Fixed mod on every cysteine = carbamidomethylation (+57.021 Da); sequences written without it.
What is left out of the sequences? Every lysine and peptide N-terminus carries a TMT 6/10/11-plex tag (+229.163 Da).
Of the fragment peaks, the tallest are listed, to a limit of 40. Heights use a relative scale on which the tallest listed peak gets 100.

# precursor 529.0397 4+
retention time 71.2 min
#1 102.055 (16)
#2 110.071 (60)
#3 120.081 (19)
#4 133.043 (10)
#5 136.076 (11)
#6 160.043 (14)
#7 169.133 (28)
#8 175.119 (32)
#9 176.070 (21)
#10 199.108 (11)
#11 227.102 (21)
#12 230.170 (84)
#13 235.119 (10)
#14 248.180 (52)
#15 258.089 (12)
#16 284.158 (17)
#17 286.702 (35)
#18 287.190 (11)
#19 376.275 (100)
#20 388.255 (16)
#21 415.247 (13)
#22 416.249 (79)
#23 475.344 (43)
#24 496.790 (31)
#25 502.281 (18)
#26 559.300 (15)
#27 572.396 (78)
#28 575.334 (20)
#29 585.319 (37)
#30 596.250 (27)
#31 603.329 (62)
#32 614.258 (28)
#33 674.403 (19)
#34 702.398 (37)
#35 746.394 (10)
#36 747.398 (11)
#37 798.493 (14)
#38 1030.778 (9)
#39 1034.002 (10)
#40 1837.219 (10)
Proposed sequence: GQSTVPPCTASPEPVK
Confidence: 0.99
Chemical formula: C86[13C]8H155N21[15N]2O29S; Theoretical neutral mass: 2112.1291 Da; Intensity explained: 55%; Bond coverage: 9 of 15; Source protein: Microtubule-associated protein 4 (Map4, P27546); Protein positions: 588-603; Organism: Mus musculus
Peaks accounted for: 376.275 [y1]; 475.344 [y2]; 572.396 [y3]; 286.702 [y3++]; 798.493 [y5]; 287.190 [b1]; 415.247 [b2]; 502.281 [b3]; 603.329 [b4]; 702.398 [b5]; 747.398 [y12-NH3++]; 585.319 [b4-H2O]; 575.334 [a4]; 674.403 [a5]; 614.258 [internal-PPCTAS]; 102.055 [imm(E)]; 133.043 [imm(C(cam))]; 230.170 [tag ion]

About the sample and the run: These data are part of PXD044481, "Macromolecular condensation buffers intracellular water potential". Derived from Mus musculus. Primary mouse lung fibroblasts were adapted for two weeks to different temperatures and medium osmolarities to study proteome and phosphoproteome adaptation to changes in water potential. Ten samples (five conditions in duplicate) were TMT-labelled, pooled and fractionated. Conditions of this sample: material: primary lung fibroblasts; tmt channels: control, hypoosmotic, hyperosmotic, low temperature, high temperature (duplicates) mixed in one run. The peptides result from digestion with trypsin. The spectra come from Q Exactive, and fragmentation was by HCD.